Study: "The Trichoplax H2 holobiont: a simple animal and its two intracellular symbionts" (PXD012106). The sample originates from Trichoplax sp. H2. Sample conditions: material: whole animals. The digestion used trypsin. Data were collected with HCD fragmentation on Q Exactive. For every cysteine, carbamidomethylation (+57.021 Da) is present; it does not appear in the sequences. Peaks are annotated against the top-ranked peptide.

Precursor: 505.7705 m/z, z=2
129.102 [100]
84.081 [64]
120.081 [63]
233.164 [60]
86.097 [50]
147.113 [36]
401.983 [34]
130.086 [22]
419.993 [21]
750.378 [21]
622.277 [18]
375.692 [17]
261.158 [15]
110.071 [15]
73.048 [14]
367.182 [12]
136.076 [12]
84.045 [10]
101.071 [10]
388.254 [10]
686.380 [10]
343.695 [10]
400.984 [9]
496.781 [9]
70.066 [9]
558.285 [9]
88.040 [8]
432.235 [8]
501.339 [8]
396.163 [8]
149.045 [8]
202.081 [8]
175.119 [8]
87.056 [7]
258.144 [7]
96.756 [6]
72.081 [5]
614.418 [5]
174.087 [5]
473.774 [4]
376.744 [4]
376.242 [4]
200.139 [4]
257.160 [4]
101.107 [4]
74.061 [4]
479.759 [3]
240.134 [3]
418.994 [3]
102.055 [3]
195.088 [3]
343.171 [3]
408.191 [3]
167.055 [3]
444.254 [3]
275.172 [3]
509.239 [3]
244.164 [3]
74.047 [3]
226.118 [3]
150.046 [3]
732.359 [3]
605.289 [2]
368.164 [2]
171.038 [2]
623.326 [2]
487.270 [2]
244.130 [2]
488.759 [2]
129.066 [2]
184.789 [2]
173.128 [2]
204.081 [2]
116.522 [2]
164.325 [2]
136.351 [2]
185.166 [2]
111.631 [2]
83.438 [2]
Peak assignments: {"147.113": "y1", "408.191": "y3", "622.277": "y5", "432.235": "y7 2+", "261.158": "b2", "750.378": "b6", "375.692": "b6 2+", "129.102": "y1-H2O", "130.086": "y1-NH3", "244.130": "y2-NH3", "558.285": "y5-CH4SO", "686.380": "y6-CH4SO", "732.359": "y6-H2O", "367.182": "b6-NH3 2+", "233.164": "a2", "72.081": "immonium V", "84.081": "immonium K-NH3", "86.097": "immonium L/I", "87.056": "immonium N", "88.040": "immonium D", "101.107": "immonium K", "120.081": "immonium F"}
Ranked matches:
1. FLKDVM(+15.99)NK: 0.99
Formula: C45H75N11O13S
Precursor mass error: -0.2 ppm
Explained intensity: 62%
Cleavages seen: 6 of 7
Source protein: Large ribosomal subunit protein uL22 (TRIADDRAFT_37007, B3RI23)
Precursor neutral mass: 1009.526 Da
Residues whose order the peaks leave open: D4-V5